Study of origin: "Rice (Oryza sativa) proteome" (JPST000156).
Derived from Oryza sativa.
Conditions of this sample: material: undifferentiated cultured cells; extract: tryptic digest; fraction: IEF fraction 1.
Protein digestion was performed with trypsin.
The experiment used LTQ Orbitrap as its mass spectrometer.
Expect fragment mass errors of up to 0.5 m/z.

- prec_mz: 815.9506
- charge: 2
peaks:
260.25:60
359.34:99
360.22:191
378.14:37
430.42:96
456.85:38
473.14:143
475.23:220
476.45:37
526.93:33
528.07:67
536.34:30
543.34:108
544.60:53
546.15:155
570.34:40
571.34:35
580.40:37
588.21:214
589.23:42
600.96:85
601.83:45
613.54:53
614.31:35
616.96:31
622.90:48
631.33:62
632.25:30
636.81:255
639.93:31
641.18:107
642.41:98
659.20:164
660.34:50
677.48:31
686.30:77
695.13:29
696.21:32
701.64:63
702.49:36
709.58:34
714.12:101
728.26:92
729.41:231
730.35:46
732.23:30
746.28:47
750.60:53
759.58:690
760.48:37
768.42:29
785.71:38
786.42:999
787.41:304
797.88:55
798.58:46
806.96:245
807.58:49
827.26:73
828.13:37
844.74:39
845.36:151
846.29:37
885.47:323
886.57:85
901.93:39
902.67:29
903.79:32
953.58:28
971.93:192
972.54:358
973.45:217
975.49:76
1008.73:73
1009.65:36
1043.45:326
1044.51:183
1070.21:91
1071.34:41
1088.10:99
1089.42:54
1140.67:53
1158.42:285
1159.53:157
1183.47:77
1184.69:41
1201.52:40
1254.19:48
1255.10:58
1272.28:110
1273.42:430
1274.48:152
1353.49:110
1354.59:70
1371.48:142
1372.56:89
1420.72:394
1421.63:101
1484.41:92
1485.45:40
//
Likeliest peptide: LPFDDASVGSVLAVIK, probability 99%
Modifications: none
Formula: C75H123N17O23
Calculated monoisotopic mass: 1629.8978 Da
Explained intensity: 62%
Backbone bonds with an ion: 14 of 15
Precursor neutral mass: 1629.887 Da
Residues the ladder does not order: I15-K16
Peak identities: 260.25 y2, 359.34 y3, 543.34 y5, 642.41 y6, 729.41 y7, 786.42 y8, 885.47 y9, 972.54 y10, 1043.45 y11, 1273.42 y13, 1420.72 y14, 759.58 y15(2+), 473.14 b4, 588.21 b5, 659.20 b6, 746.28 b7, 845.36 b8, 1201.52 b12, 1371.48 b14, 768.42 y8-H2O, 1140.67 y12-H2O, 641.18 b6-H2O, 728.26 b7-H2O, 827.26 b8-H2O, 1183.47 b12-H2O, 806.96 precursor-H2O(2+), 589.23 b5 isotope, 660.34 b6 isotope, 730.35 y7 isotope, 787.41 y8 isotope, 828.13 b8-H2O isotope, 846.29 b8 isotope, 886.57 y9 isotope, 973.45 y10 isotope, 1044.51 y11 isotope, 1274.48 y13 isotope, 1372.56 b14 isotope, 1421.63 y14 isotope